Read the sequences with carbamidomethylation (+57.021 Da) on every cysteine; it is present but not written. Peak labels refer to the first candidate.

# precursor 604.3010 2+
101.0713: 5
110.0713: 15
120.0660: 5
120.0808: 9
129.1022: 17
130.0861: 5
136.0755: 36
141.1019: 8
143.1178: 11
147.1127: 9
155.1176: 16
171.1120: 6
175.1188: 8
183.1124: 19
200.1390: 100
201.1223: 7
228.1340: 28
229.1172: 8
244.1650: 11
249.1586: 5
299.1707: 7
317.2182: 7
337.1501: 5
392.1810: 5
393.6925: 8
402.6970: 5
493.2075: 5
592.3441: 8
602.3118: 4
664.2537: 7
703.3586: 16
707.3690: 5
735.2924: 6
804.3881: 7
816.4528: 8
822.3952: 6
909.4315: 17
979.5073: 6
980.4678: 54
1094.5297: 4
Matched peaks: y1 +K (147.1127); y3 +AV (317.2182); y5 +FQ (592.3441); y6 +D (707.3690); y7 +D (822.3952); y8 +S (909.4315); y9 +A (980.4678); b2 +NI (228.1340); b3 +A (299.1707); y1-H2O (129.1022); y1-NH3 (130.0861); y7-H2O (804.3881); y7-H2O++ (402.6970); a2 (200.1390); int. AV-CO (143.1178); int. AV (171.1120); Imm-Q (101.0713); Imm-F (120.0808)
Match: NIASDDFQAVK [99%]
Modifications: none
Elemental formula: C52H82N14O19
Organism: Mus musculus
Observed mass: 1206.587 Da
Residues the ladder does not order: N1-I2, F7-Q8, A9-V10

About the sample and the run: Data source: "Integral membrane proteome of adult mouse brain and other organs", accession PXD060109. Taxonomy: Mus musculus. Conditions of this sample: genotype: wild type; material: bladder; extract: integral membrane fraction (carbonate-extracted); time: adult. Protein cleavage by trypsin.